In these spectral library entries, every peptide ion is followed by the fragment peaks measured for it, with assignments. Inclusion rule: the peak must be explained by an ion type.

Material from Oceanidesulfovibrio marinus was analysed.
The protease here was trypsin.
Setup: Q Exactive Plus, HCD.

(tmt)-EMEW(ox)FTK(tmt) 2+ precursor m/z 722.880
102.055 | 5 = Imm-E
120.081 | 19 = Imm-F
159.091 | 5 = Imm-W
230.170 | 93 = tag ion
331.217 | 18 = a1
359.212 | 40 = b1
376.275 | 60 = y1
462.259 | 4 = a2
477.323 | 33 = y2
490.253 | 14 = b2
591.299 | 14 = a3
619.295 | 31 = b3
624.391 | 38 = y3
713.875 | 100 = precursor-H2O^2
803.358 | 20 = b4-H2O
808.454 | 12 = y4-H2O
821.367 | 7 = b4
826.463 | 10 = y4
955.515 | 5 = y5
968.439 | 7 = b5
1086.546 | 10 = y6
Probability: 99%

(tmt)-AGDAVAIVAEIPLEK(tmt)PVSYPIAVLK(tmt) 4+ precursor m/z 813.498
230.170 | 22 = tag ion
300.155 | 11 = internal VAE
376.275 | 100 = y1
489.359 | 20 = y2
588.427 | 11 = y3
643.360 | 10 = b5
659.465 | 15 = y4
697.443 | 13 = internal PLEK(tmt)
714.397 | 42 = b6
827.481 | 36 = b7
837.040 | 8 = y11^2
869.601 | 14 = y6
926.550 | 11 = b8
1006.630 | 84 = y14^2
1126.630 | 16 = b10
1315.818 | 9 = y10
Probability: 99%

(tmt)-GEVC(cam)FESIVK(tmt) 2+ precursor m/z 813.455
230.170 | 100 = tag ion
287.191 | 9 = b1
376.275 | 93 = y1
388.238 | 8 = a2
416.233 | 37 = b2
475.343 | 33 = y2
487.306 | 6 = a3
515.301 | 21 = b3
588.427 | 9 = y3
675.333 | 19 = b4
675.459 | 27 = y4
822.400 | 8 = b5
951.442 | 19 = b6
951.569 | 9 = y6
1038.481 | 14 = b7
1111.602 | 14 = y7
1133.554 | 8 = b8-H2O
1151.559 | 14 = b8
1210.671 | 10 = y8
1250.625 | 14 = b9
Probability: 99%

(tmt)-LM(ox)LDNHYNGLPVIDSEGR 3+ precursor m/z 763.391
110.071 | 35 = Imm-H
136.076 | 14 = Imm-Y
169.133 | 5 = internal PV-CO
175.119 | 6 = y1
197.128 | 5 = internal PV
230.170 | 10 = tag ion
232.140 | 12 = y2
252.109 | 4 = internal NH
335.133 | 4 = internal YNG
343.253 | 3 = b1
425.238 | 3 = internal PVID
436.726 | 6 = y8^2
448.214 | 22 = y4
485.254 | 36 = b6^2
563.241 | 6 = y5
566.786 | 13 = b7^2
615.296 | 3 = b8-NH3^2
623.807 | 17 = b8^2
643.806 | 8 = b9-NH3^2
652.318 | 43 = b9^2
654.402 | 9 = b4-CH4SO
676.325 | 9 = y6
700.349 | 3 = b10-NH3^2
708.861 | 17 = b10^2
718.400 | 12 = b4
742.057 | 12 = precursor-CH4SO^3
757.718 | 5 = precursor-NH3^3
768.443 | 11 = b5-CH4SO
775.395 | 5 = y7
785.885 | 5 = y14^2
832.442 | 17 = b5
872.446 | 100 = y8
905.504 | 4 = b6-CH4SO
969.502 | 7 = b6
1042.552 | 13 = y10
1139.568 | 3 = y11-NH3
1156.596 | 21 = y11
1319.659 | 9 = y12
Probability: 99%